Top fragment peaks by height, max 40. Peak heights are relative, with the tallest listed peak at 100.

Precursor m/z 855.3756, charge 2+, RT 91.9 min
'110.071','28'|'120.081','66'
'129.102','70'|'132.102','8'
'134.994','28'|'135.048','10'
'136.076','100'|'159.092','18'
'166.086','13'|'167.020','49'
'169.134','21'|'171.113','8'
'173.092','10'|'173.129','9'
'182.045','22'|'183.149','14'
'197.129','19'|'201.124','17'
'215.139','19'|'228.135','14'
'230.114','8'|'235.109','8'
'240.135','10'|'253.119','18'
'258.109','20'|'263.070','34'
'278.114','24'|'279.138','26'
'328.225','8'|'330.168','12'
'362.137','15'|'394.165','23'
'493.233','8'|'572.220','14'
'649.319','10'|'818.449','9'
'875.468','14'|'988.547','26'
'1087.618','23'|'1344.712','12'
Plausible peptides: {"GGYADGESFLGYVDM[Oxidation]L": "90%"}
Molecular formula: C76H108N16O27S
Monoisotopic mass: 1708.7291 Da
Error: +4.4 ppm
Cleavages seen: 5 of 15
From protein: Proteasome subunit beta type-4 (PSMB4, P28070)
Organism: Homo sapiens
Residues the ladder does not order: G1-Y3, A4-Y12
Assigned peaks: 132.102 is y_1; 279.138 is y_2; 394.165 is y_3; 493.233 is y_4; 278.114 is b_3; 215.139 is y_2-CH4SO; 330.168 is y_3-CH4SO; 649.319 is y_6-CH4SO; 362.137 is int. VDM[Oxidation]; 120.081 is imm F; 136.076 is imm Y

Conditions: Species in the dataset: Escherichia coli and Homo sapiens. Sample conditions: strain: A549; material: cells. A protease was not used on the sample before the peptides were measured. Setup: Orbitrap Exploris 480, HCD.